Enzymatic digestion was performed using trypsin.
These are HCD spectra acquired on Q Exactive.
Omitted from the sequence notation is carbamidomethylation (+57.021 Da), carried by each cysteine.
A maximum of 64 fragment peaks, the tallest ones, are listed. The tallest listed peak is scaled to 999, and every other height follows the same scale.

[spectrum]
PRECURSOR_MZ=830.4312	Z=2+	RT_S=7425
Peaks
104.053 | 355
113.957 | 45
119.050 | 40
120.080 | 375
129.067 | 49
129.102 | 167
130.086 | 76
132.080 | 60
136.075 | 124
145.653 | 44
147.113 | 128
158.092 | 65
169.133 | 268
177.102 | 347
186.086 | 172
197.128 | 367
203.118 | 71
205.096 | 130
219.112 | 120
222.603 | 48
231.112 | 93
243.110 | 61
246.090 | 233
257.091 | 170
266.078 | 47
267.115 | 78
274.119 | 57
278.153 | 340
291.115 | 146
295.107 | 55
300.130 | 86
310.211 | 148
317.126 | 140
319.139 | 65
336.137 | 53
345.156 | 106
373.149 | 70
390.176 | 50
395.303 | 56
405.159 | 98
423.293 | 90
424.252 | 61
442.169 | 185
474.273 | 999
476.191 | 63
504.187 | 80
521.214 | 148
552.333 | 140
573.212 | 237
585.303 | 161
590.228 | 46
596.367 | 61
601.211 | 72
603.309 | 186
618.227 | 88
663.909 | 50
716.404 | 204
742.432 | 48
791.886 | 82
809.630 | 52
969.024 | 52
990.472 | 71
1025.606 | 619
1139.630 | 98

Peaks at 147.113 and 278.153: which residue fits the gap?
Measured gap 131.040 versus residue mass 131.040: a match to methionine (M).

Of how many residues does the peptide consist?
The peptide has 15 residues.

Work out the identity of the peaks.
147.113 → y1 +K
278.153 → y2 +M
474.273 → y4 +PV
603.309 → y5 +E
716.404 → y6 +L
1025.606 → y9 +PVL
205.096 → b2 +GF
336.137 → b3 +M
521.214 → b5 +NA
129.102 → y1-H2O
130.086 → y1-NH3
585.303 → y5-H2O
504.187 → b5-NH3
618.227 → b6-NH3
177.102 → a2
158.092 → int. NA-CO
169.133 → int. PV-CO
186.086 → int. NA
197.128 → int. PV
246.090 → int. MN
300.130 → int. NAN
310.211 → int. PVL
317.126 → int. MNA
423.293 → int. PVLL
424.252 → int. NPVL
104.053 → M immonium
120.080 → F immonium

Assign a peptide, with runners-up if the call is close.
GFMNANPVLLEPVMK
How sure: very strong, 99%

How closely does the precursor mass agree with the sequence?
The expected m/z is 830.4335, making the error -2.8 ppm.

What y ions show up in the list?
y1, y2, y4, y5, y6 and y9.

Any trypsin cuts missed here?
No missed cleavages.

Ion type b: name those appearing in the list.
b2, b3 and b5.